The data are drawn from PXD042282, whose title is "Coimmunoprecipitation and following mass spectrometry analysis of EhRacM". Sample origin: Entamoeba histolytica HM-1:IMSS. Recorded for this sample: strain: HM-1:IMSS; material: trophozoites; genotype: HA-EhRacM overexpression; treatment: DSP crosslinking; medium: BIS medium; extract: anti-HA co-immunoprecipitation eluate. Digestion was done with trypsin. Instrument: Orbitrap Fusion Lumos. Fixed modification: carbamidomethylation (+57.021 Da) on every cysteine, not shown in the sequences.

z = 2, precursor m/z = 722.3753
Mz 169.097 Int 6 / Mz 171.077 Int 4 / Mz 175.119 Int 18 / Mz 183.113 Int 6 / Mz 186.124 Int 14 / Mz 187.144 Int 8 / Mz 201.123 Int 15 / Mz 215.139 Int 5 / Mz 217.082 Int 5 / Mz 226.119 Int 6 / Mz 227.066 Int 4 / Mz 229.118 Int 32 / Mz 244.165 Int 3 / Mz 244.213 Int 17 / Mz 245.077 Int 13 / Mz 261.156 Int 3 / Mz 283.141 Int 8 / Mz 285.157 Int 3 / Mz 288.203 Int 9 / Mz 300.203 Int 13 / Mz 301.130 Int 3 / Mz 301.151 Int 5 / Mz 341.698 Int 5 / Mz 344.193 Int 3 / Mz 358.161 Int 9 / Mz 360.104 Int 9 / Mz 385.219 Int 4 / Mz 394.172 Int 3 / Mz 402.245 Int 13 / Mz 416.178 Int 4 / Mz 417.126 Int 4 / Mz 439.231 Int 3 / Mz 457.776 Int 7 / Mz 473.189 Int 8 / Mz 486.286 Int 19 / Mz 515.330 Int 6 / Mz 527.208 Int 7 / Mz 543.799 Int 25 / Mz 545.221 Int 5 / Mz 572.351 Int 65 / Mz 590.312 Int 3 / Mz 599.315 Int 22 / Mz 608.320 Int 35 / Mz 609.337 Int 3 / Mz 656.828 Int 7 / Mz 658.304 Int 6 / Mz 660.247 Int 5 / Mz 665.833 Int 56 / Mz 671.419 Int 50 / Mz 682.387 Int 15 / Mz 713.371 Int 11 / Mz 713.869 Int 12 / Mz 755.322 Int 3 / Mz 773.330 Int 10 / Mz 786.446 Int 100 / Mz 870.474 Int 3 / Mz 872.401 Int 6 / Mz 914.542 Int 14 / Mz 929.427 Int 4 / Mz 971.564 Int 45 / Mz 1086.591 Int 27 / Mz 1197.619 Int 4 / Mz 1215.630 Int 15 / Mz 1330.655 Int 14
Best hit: IDEDGKDVGINIR (prob. 99%)
PTMs: none
Chemical formula: C60H102N18O23
Calculated monoisotopic mass: 1442.7365 Da
Intensity explained: 84%
Order not fixed by the main ion series: none
Matched peaks:
  175.119 y1
  288.203 y2
  402.245 y3
  515.330 y4
  572.351 y5
  671.419 y6
  786.446 y7
  914.542 y8
  457.776 y8^2
  971.564 y9
  486.286 y9^2
  1086.591 y10
  543.799 y10^2
  1215.630 y11
  608.320 y11^2
  1330.655 y12
  665.833 y12^2
  229.118 b2
  358.161 b3
  473.189 b4
  658.304 b6
  773.330 b7
  872.401 b8
  929.427 b9
  385.219 y3-17
  1197.619 y11-18
  599.315 y11-18^2
  656.828 y12-18^2
  755.322 b7-18
  201.123 a2
  713.371 precursor-18^2
  713.869 precursor-17^2
  186.124 GK internal
  217.082 DE-28 internal
  227.066 DE-18 internal
  245.077 DE internal
  285.157 GIN internal
  301.151 DGK internal
  360.104 DED internal
  416.178 DGKD internal
  417.126 DEDG internal